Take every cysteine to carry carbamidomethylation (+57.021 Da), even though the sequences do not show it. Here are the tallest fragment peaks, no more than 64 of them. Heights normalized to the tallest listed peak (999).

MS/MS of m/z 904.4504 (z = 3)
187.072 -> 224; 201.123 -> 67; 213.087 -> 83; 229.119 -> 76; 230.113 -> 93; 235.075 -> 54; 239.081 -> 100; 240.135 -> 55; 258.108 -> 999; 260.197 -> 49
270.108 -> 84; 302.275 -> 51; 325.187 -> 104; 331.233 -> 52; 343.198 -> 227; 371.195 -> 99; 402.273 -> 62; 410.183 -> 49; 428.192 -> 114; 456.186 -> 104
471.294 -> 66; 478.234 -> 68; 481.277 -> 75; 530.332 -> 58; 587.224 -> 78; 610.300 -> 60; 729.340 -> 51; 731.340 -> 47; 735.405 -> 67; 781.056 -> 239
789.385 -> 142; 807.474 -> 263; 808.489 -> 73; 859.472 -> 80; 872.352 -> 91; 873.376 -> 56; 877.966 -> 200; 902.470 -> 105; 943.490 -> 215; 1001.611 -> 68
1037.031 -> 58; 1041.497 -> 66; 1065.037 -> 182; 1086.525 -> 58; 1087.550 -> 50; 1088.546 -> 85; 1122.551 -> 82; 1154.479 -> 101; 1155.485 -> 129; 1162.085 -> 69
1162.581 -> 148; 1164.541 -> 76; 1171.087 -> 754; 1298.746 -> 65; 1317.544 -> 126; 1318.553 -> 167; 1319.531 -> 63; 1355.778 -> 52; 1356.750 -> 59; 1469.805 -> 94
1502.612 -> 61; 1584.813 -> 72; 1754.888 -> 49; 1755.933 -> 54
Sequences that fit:
1. ADAIPDGWMGLDNGPEATKEIQAALK, 0.99
Calculated monoisotopic mass: 2710.3272 Da | Mass error: +0.8 ppm | Share of listed intensity explained: 57% | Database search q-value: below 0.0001 | Protein match: Phosphoglycerate kinase (Esi_0151_0005, D8LFP9) | Location: 331-356 | Organism: Ectocarpus siliculosus | Order taken from the database: A1-D2, G7-W8, G10-L11, P15-A17, T18-I21, L25-K26
Fragment assignments:
187.072 -> 224 [b2]; 201.123 -> 67 [int(LD-CO)]; 213.087 -> 83 [int(PD)]; 229.119 -> 76 [int(LD)]; 230.113 -> 93 [a3]; 235.075 -> 54 [none]; 239.081 -> 100 [none]; 240.135 -> 55 [none]; 258.108 -> 999 [b3]; 260.197 -> 49 [y2]
270.108 -> 84 [int(PDG)]; 302.275 -> 51 [none]; 325.187 -> 104 [none]; 331.233 -> 52 [y3]; 343.198 -> 227 [a4]; 371.195 -> 99 [b4]; 402.273 -> 62 [y4]; 410.183 -> 49 [none]; 428.192 -> 114 [none]; 456.186 -> 104 [int(PDGW)]
471.294 -> 66 [none]; 478.234 -> 68 [none]; 481.277 -> 75 [none]; 530.332 -> 58 [y5]; 587.224 -> 78 [none]; 610.300 -> 60 [none]; 729.340 -> 51 [none]; 731.340 -> 47 [none]; 735.405 -> 67 [y14 2+]; 781.056 -> 239 [none]
789.385 -> 142 [none]; 807.474 -> 263 [none]; 808.489 -> 73 [none]; 859.472 -> 80 [none]; 872.352 -> 91 [none]; 873.376 -> 56 [none]; 877.966 -> 200 [y17 2+]; 902.470 -> 105 [none]; 943.490 -> 215 [y18 2+]; 1001.611 -> 68 [y9]
1037.031 -> 58 [none]; 1041.497 -> 66 [none]; 1065.037 -> 182 [y20 2+]; 1086.525 -> 58 [none]; 1087.550 -> 50 [none]; 1088.546 -> 85 [none]; 1122.551 -> 82 [y21 2+]; 1154.479 -> 101 [none]; 1155.485 -> 129 [none]; 1162.085 -> 69 [y22-H2O 2+]
1162.581 -> 148 [y22-NH3 2+]; 1164.541 -> 76 [none]; 1171.087 -> 754 [y22 2+]; 1298.746 -> 65 [y12]; 1317.544 -> 126 [none]; 1318.553 -> 167 [none]; 1319.531 -> 63 [none]; 1355.778 -> 52 [y13]; 1356.750 -> 59 [none]; 1469.805 -> 94 [y14]
1502.612 -> 61 [none]; 1584.813 -> 72 [y15]; 1754.888 -> 49 [none]; 1755.933 -> 54 [none]

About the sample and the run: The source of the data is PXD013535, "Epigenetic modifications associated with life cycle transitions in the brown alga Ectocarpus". This sample is of Ectocarpus siliculosus origin. The sample: strain: Ec32; material: histones from isolated nuclei; extract: acid-extracted histones, SDS-PAGE gel band, protease digest. Proteolysis: trypsin. How were the spectra acquired? On Q Exactive HF-X, using HCD.